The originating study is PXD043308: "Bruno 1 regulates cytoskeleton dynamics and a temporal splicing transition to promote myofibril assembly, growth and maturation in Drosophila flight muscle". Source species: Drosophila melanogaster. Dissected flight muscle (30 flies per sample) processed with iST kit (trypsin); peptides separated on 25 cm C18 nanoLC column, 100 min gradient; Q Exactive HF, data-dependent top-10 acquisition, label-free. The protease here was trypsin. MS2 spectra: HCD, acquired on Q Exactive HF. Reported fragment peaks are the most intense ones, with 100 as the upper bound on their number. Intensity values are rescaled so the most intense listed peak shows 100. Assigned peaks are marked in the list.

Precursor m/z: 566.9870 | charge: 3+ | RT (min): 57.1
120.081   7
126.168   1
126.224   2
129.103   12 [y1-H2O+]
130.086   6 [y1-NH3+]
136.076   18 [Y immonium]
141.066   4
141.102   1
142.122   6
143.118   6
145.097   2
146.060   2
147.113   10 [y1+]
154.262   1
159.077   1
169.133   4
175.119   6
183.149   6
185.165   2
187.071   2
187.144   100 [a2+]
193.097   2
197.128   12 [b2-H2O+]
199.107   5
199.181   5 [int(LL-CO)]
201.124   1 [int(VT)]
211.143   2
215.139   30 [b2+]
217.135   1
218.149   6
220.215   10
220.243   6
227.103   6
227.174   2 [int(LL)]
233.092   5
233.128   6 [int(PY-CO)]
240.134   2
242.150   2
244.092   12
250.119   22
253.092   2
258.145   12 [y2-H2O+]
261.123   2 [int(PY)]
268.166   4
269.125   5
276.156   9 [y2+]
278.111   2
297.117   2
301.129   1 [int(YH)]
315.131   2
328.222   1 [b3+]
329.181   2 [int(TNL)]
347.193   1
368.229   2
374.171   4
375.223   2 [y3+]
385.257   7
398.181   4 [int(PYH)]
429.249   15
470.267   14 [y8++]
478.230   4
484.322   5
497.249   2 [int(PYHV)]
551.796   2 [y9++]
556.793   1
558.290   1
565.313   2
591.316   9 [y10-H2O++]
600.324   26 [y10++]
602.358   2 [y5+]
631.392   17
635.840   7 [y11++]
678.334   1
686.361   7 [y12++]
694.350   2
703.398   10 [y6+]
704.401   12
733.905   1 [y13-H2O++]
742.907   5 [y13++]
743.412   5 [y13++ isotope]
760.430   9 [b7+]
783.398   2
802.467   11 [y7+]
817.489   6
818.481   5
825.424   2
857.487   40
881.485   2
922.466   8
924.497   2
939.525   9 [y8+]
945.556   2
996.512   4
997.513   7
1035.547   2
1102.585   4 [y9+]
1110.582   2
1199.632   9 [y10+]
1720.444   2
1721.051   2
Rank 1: TLLTAPYHVTNLVEK, 0.99
PTMs: none; Formula: C78H127N19O23; Precursor error: +2.3 ppm; Matched intensity: 54%; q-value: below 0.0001; Protein match: RE14391p (Sec63, Q9VS57); Position in protein: 656-670; Observed mass: 1697.939 Da
Probable second peptide in the scan: ADGALLLMEAK/2 at m/z 566.31, with b2+ 187.071, y2+ 218.149, b3+ 244.092, b4+ 315.131, y3+ 347.193, y4+ 478.230, y6+ 704.401, y7+ 817.489